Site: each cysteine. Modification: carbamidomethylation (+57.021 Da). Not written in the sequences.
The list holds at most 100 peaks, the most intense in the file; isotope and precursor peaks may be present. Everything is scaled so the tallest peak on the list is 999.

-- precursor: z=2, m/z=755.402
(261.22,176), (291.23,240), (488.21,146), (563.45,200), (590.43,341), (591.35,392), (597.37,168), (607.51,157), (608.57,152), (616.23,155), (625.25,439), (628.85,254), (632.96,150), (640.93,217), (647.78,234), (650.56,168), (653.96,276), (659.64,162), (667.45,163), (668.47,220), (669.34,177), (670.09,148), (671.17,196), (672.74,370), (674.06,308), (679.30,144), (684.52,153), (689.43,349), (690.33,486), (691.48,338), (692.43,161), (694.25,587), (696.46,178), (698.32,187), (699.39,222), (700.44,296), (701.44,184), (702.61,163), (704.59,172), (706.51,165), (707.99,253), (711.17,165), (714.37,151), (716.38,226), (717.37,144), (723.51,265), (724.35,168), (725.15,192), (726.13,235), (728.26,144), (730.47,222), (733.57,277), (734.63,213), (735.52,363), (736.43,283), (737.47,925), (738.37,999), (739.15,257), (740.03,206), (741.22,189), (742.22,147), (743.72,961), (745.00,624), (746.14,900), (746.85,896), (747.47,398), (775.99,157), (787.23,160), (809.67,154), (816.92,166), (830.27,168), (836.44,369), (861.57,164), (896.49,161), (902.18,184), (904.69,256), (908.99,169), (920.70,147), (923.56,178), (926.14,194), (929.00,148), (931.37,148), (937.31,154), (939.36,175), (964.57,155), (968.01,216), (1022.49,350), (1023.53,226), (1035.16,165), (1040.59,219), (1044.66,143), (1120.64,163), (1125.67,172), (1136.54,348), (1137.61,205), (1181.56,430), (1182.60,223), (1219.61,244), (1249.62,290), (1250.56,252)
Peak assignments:
- b2, 261.22
- y3, 291.23
- b4, 488.21
- y6, 590.43
- y12++, 625.25
- y7, 689.43
- precursor-H2O++, 746.14
- y8, 836.44
- y10, 1022.49
- y10 isotope, 1023.53
- y11, 1136.54
- y11 isotope, 1137.61
- b11, 1219.61
- y12, 1249.62
- y12 isotope, 1250.56
Best hit: LFINGEFVDAISGK
Estimated confidence: 99%
Molecular formula: C70H108N16O21 | Protein match: Aldehyde dehydrogenase domain-containing protein (KP509_24G037200, A0A8T2RW41) | Position in protein: 26-39 | Residues whose order the peaks leave open: L1-F2, G5-E6, D9-I11, S12-K14

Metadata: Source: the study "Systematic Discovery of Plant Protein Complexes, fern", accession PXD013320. The sample is from Ceratopteris richardii. Sample conditions: run type: fraction series; material: frond extract; extract: native extract, size exclusion chromatography. Proteins were proteolysed with trypsin. The instrument was Orbitrap Fusion. MS2 resolution: low (0.5 m/z tolerance).